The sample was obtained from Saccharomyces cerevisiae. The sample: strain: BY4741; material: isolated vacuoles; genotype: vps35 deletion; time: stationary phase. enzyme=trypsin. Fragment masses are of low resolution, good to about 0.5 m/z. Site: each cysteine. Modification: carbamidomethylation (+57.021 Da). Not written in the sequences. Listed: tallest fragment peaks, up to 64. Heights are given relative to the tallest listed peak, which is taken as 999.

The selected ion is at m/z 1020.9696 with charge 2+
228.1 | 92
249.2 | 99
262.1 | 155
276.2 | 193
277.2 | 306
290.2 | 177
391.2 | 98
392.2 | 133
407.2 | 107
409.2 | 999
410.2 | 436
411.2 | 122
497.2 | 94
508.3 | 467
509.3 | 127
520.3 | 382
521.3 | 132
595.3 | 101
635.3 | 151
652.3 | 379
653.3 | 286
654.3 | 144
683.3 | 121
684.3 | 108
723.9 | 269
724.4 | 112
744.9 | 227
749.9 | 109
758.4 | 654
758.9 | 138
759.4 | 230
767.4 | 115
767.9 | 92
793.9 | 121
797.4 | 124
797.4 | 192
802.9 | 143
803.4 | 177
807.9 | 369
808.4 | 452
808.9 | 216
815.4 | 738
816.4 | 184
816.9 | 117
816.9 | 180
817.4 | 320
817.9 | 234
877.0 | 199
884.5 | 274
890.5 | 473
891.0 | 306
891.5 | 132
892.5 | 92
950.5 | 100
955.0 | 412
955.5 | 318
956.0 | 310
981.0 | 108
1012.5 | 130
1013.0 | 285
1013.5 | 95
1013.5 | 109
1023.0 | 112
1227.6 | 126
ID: FQVGDHISGGDIYGSVFEN
ID confidence: 99%
Modified residues: none
Molecular formula: C91H129N23O31
Theoretical neutral mass: 2039.9225 Da
Precursor error: +1.1 ppm
Backbone bonds with an ion: 11 of 18
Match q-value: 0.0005
Protein match: V-type proton ATPase catalytic subunit A (VMA1, P17255)
Observed mass: 2039.925 Da
Peptide ends: one end was not made by the enzyme
Fragment ions:
mz,ion
262.1,y2
276.2,b2
391.2,y3-H2O
409.2,y3
508.3,y4
509.3,y4 M+1
595.3,y5
635.3,y6-NH3
652.3,y6
684.3,b6
723.9,b14++
767.4,b15++
797.4,b7
815.4,y7
816.4,y7 M+1
816.9,b16++
884.5,b8
890.5,b17++
955.0,b18++